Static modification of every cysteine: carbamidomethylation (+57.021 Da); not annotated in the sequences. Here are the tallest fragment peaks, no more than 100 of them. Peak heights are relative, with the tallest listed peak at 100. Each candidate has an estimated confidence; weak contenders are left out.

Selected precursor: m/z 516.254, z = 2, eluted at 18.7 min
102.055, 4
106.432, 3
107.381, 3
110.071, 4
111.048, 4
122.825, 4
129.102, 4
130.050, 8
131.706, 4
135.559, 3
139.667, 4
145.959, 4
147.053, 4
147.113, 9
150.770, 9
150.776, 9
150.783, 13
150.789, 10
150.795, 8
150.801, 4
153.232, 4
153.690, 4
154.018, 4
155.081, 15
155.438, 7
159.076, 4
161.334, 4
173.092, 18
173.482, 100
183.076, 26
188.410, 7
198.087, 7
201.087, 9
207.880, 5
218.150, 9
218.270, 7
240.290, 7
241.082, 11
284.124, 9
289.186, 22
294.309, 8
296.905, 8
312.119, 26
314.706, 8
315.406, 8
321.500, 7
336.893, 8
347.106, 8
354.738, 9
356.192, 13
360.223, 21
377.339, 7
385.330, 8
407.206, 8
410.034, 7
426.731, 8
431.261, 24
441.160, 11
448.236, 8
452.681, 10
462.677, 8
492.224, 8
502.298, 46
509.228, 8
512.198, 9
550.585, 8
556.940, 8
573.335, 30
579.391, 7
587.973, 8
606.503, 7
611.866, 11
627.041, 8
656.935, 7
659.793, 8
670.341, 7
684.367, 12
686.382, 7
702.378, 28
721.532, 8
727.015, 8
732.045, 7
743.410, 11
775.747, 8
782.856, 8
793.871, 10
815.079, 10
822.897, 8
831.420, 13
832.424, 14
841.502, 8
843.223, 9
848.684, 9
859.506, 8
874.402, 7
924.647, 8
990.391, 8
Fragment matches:
- 102.055: a1+
- 129.102: y1-H2O+
- 147.113: y1+
- 173.092: a2+
- 183.076: b2-H2O+
- 201.087: b2+
- 218.150: y2+
- 289.186: y3+
- 312.119: b3-H2O+
- 360.223: y4+
- 407.206: y9-H2O++
- 431.261: y5+
- 441.160: b4-H2O+
- 502.298: y6+
- 512.198: b5-H2O+
- 573.335: y7+
- 684.367: y8-H2O+
- 702.378: y8+
- 831.420: y9+
- 832.424: y9+ isotope
Proposed peptide: EAEEAAAAAAK (very strong)
Chemical formula: C42H70N12O18
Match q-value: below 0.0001
Protein: RING-type domain-containing protein (CHLRE_01g007774v5, A0A2K3E565)
Protein's organism: Chlamydomonas reinhardtii
Measured neutral mass: 1030.493 Da

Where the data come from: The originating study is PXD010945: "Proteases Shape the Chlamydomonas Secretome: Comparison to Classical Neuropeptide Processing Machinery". The biological source of the sample is Chlamydomonas reinhardtii. The sample: material: soluble secretome of mating gametes; extract: SDS-PAGE gel slice, tryptic digest. The protease used was trypsin. The measurements used Orbitrap Fusion as the mass spectrometer and HCD for fragmentation.